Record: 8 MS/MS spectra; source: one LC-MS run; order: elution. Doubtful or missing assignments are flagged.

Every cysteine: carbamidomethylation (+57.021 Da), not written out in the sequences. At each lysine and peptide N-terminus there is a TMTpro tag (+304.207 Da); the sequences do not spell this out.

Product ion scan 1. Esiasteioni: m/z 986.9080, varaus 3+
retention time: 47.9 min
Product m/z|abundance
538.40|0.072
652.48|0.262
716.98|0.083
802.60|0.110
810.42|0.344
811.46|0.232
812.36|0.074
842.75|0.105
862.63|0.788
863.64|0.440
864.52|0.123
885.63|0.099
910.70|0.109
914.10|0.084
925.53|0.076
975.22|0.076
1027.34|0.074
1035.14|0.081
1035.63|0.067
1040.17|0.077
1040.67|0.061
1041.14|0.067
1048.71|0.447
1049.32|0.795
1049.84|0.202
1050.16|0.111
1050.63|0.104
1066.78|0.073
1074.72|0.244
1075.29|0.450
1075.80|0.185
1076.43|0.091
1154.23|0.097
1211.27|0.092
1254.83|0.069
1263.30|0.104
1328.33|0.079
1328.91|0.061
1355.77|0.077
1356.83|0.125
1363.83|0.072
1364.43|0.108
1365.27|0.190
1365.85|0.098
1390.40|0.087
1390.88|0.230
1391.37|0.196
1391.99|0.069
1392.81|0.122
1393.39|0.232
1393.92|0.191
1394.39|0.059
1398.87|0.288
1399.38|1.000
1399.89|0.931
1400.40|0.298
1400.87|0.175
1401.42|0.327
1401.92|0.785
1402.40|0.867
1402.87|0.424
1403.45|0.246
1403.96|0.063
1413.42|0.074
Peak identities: none
Best match: unassigned

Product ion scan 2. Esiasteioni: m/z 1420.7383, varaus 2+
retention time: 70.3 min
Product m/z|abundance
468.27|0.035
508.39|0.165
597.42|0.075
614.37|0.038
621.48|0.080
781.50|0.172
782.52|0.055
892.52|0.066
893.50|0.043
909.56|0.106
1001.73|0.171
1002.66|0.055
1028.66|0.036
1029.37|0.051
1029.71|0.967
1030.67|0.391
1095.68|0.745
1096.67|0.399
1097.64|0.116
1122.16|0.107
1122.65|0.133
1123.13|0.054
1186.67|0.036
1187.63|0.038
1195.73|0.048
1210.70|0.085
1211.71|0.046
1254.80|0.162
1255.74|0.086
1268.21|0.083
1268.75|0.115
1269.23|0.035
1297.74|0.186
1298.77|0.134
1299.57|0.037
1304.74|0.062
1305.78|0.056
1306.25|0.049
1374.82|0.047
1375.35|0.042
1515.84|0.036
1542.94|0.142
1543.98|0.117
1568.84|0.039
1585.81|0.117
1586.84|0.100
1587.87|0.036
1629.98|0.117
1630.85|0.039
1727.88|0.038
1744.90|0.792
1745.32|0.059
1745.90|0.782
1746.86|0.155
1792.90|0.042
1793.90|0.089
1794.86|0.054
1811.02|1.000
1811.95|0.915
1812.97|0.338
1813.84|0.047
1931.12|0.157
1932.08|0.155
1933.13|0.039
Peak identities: y2+ +GK (508.39), y3+ +L (621.48), y4+ +C (781.50), y5+ +Q (909.56), y6+ +W (1095.68), y7+ +D (1210.70), y8+ +S (1297.74), y10+ +CQ (1585.81), y12+ +PQ (1811.02), y13++ +K (1122.16), b1+ +Y (468.27), b2+ +E (597.42), b3+ +K (1029.71), b5+ +PQ (1254.80), b7+ +CQ (1542.94), b8+ +S (1629.98), b9+ +D (1744.90), b10+ +W (1931.12), y5-NH3+ (892.52), y10-NH3+ (1568.84), y12-H2O+ (1792.90), y12-NH3+ (1793.90), b9-NH3+ (1727.88), a3+ (1001.73), y4+ M+1 (782.52), y5-NH3+ M+1 (893.50), b3+ M+1 (1030.67), y6+ M+1 (1096.67), y7+ M+1 (1211.71), b5+ M+1 (1255.74), y8+ M+1 (1298.77), b7+ M+1 (1543.98), y10+ M+1 (1586.84), b8+ M+1 (1630.85), y12-NH3+ M+1 (1794.86), y12+ M+1 (1811.95), b10+ M+1 (1932.08)
Best match: YEKPQCQSDWQCLGK via the M+1 peak
Estimated probability: 65%
Other possibilities: YEKPQ[Deamidated]CQSDWQCLGK [15%]; YEKPQCQ[Deamidated]SDWQCLGK [10%]

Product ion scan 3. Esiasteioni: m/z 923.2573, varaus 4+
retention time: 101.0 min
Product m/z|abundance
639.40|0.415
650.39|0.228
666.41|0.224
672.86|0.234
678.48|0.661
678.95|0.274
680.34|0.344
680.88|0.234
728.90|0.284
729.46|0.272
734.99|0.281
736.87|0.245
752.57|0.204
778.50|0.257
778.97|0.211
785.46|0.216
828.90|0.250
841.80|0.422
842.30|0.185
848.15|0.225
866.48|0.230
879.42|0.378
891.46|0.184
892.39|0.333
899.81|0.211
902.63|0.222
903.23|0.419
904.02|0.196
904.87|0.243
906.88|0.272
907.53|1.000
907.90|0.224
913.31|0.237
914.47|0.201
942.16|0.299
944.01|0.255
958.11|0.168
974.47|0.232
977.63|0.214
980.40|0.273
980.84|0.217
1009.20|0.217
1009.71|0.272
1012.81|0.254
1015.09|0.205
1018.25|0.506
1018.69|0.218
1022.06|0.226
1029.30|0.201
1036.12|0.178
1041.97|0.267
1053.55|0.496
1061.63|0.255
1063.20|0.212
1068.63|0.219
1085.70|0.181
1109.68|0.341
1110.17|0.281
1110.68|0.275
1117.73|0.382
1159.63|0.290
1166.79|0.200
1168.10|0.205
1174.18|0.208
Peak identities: y3+ +STK (639.40), y4+ +I (752.57), y5+ +N (866.48), y7++ +GK (678.48), y12++ (944.01), y13++ +M (1009.71), y14++ +S (1053.55), b3+ +M[Oxidation]VN[Deamidated] (666.41), b9++ (680.34), b13++ (902.63), b18++ (1168.10), y15++ or b7+ (1109.68)
Best match: M[Oxidation]VN[Deamidated]GQEELHIISMETTSIGKNISTK
Estimated probability: 65%
Other possibilities: MVN[Deamidated]GQEELHIISM[Oxidation]ETTSIGKNISTK [25%]
The site of the modification is ambiguous.

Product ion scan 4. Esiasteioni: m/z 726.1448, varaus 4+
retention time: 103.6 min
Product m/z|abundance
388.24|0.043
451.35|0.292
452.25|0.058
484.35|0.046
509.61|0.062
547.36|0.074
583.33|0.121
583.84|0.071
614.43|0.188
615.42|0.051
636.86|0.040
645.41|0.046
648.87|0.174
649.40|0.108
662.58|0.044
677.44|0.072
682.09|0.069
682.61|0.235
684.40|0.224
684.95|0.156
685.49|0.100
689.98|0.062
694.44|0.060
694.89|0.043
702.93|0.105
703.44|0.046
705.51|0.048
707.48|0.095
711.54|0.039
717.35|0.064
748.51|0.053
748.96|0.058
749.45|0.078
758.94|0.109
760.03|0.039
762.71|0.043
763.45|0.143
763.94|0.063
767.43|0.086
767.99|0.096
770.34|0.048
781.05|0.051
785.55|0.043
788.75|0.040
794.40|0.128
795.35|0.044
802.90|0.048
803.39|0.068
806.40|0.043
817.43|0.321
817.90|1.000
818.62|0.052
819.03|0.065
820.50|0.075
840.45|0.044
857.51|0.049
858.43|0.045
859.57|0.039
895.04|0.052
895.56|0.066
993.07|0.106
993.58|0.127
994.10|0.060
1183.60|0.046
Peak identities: y1+ +K (451.35), y2+ +Y (614.43), y4+ +EN (857.51), y6++ +DK (702.93), y7++ +E (767.43), b3+ +CLE (707.48), b4+ +L (820.50), b7+ +FSE (1183.60), b8++ +L (648.87), b9++ +A (684.40), b10++ +E (748.96), y1+ M+1 (452.25), y2+ M+1 (615.42)
Best match: CLELFSELAEDKENYK via the M+1 peak
Estimated probability: 85%
Chemical formula: C111[13C]21H209N23[15N]6O40S
Explained intensity: 24%
Residues whose order the peaks leave open: C1-E3, F5-E7, D11-K12, E13-N14

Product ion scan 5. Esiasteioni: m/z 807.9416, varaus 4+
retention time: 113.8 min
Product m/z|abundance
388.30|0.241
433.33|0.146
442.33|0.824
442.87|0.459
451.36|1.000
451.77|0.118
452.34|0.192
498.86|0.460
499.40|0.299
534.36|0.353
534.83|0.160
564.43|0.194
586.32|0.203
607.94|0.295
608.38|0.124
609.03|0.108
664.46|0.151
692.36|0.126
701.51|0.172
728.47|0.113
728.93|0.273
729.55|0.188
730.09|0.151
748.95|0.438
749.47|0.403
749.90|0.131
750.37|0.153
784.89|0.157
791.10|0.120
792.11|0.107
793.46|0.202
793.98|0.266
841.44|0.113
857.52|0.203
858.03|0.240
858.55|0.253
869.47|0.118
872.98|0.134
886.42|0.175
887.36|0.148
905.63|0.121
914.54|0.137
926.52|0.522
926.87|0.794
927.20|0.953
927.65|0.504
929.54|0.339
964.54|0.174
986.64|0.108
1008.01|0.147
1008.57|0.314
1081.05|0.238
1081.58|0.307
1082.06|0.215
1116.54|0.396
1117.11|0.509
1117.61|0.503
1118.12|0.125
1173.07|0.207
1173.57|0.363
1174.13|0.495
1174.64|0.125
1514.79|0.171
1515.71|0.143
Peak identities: y1+ +K (451.36), y2++ +K (442.33), y3++ +L (498.86), y4++ +A (534.36), y5++ +M[Oxidation] (607.94), y6++ +L (664.46), y9++ +QEE (857.52), y10++ +L (914.54), y11++ +T (964.54), b4+ (749.47), b6+ +MQ (1008.57), b9++ +YET (701.51), b10+ +L (1514.79), b12++ +QE (886.42), b15++ +ELM[Oxidation] (1081.05), b16++ +A (1116.54), b17++ +L (1173.07), y1-H2O+ (433.33), b9-H2O++ (692.36), b10-H2O++ (748.95), b10+ M+1 (1515.71)
Best match: SDLEMQYETLQEELM[Oxidation]ALKK via the M+1 peak
Estimated probability: 90%
Chemical formula: C123[13C]21H238N26[15N]6O45S2
Explained intensity: 37%
Residues whose order the peaks leave open: S1-E4, M5-Q6, Y7-E8, Q11-E12

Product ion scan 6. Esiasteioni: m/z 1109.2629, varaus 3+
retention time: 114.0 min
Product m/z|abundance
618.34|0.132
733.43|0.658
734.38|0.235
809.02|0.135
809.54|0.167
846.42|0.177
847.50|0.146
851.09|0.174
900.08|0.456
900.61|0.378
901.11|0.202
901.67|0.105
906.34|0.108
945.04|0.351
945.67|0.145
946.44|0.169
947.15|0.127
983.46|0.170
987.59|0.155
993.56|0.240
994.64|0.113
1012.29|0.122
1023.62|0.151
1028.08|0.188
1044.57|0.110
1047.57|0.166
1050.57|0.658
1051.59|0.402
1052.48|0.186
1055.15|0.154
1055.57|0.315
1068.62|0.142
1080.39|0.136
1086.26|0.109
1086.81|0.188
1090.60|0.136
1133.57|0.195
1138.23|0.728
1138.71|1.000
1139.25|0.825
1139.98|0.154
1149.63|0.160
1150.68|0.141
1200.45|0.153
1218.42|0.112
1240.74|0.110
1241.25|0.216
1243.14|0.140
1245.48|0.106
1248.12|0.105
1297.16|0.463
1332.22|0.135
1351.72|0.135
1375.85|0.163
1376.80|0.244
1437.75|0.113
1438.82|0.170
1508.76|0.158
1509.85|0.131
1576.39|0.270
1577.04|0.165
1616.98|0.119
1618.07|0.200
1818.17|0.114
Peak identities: y5+ (618.34), y6+ +D (733.43), y7+ +I (846.42), y8+ +F (993.56), y9+ +G (1050.57), y10+ +V (1149.63), y12+ +SN[Deamidated] (1351.72), y13+ +S (1438.82), b11+ (1375.85), b13+ +QL (1616.98), b16++ +TVA (945.04), b20++ (1138.71), b22++ +GF (1240.74), b23++ +I (1297.16), b28++ (1576.39), b15-H2O++ (900.08), b19-H2O++ (1080.39), y6+ M+1 (734.38), y8+ M+1 (994.64), y9+ M+1 (1051.59), y10+ M+1 (1150.68)
Best match: LQGTTSVLGDVQLTVASSN[Deamidated]VGFIDTDQVR
Estimated probability: 20%
Other possibilities: LQGTTSVLGDVQLTVASSNVGFIDTDQVR via the M+1 peak [20%]; LQ[Deamidated]GTTSVLGDVQLTVASSNVGFIDTDQVR [20%]; LQGTTSVLGDVQ[Deamidated]LTVASSNVGFIDTDQVR [20%]

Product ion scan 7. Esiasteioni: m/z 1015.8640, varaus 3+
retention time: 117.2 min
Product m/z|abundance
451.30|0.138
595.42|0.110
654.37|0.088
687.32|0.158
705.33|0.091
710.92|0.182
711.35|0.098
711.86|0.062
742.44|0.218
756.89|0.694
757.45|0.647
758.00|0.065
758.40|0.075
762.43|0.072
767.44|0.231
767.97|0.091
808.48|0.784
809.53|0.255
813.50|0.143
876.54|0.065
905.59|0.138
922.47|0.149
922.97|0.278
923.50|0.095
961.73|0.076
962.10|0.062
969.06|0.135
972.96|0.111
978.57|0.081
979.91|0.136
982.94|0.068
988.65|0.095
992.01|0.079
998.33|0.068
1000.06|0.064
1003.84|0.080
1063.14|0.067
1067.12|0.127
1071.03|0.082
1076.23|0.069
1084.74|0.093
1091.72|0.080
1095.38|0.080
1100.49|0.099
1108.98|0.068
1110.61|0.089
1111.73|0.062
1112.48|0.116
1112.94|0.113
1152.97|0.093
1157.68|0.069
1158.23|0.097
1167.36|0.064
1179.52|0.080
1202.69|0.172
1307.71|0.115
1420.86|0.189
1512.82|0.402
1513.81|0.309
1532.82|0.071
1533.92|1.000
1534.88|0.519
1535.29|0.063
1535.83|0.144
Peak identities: y1+ +K (451.30), y4+ +PME (808.48), y7+ +CSF (1202.69), y10+ +PNV (1512.82), y10++ (756.89), y11++ +L (813.50), b4+ (762.43), b6+ +DT (978.57), b7+ +I (1091.72), b9+ +TD (1307.71), b9++ (654.37), b10+ +L (1420.86), b10++ (710.92), b11+ +L (1533.92), b11++ (767.44), b14++ +PNV (922.97), y14-H2O++ (969.06), y16-H2O++ (1076.23), b17-H2O++ (1110.61), y4+ M+1 (809.53), y10+ M+1 (1513.81), b11+ M+1 (1534.88)
Best match: ELSQDTITDLLPNVCSFPMEK
Estimated probability: 99%
Chemical formula: C121[13C]14H219N27[15N]4O43S2
Explained intensity: 57%
Residues whose order the peaks leave open: E1-Q4, D5-T6, T8-D9, P12-V14, C15-F17, P18-E20

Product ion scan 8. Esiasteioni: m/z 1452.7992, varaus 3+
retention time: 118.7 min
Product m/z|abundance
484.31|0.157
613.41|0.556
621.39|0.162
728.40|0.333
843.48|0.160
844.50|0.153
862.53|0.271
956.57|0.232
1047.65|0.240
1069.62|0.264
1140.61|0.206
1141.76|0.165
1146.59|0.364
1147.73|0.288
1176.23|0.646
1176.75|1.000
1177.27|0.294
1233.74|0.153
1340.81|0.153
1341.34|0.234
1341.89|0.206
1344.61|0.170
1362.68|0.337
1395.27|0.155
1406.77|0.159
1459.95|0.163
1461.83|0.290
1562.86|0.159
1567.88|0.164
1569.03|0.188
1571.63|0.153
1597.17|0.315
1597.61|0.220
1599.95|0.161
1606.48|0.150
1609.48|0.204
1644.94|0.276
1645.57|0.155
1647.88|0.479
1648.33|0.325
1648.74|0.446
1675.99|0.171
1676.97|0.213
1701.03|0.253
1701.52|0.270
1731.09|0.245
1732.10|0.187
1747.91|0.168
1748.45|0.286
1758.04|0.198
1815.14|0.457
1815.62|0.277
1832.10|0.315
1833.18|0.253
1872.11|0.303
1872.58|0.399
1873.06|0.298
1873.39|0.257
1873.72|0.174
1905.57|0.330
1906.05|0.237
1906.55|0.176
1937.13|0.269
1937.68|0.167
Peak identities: y4+ (484.31), y5+ +E (613.41), y6+ +D (728.40), y7+ +D (843.48), y8+ +L (956.57), y9+ +I (1069.62), y10+ +A (1140.61), y12+ +SL (1340.81), y18++ (1176.75), y21++ +TLD (1341.34), y29++ (1747.91), b3+ +TSQ (621.39), b5+ +IQ (862.53), b7+ +GQ (1047.65), b8+ +V (1146.59), b9+ +S (1233.74), b10+ +E (1362.68), b11+ +V (1461.83), b12+ +T (1562.86), b13+ +L (1675.99), b26++ (1701.03), b28++ +LD (1815.14), b29++ +D (1872.58), b30++ +E (1937.13), b24-H2O++ (1599.95), y10+ M+1 (1141.76), b8+ M+1 (1147.73), b13+ M+1 (1676.97)
Best match: TSQIQGQVSEVTLTLDSKTYIN[Deamidated]SLAILDDEPVIR
Estimated probability: 45%

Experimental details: Sample from Macaca mulatta. Conditions of this sample: run type: fraction series; material: seminal fluid; mixed conditions: pre-THC, moderate THC, heavy THC and post-discontinuation samples plus pooled reference. Proteins were subjected to digestion with trypsin. Acquisition was done on Orbitrap Fusion. Fragments were measured at unit resolution, so match them within 0.5 m/z.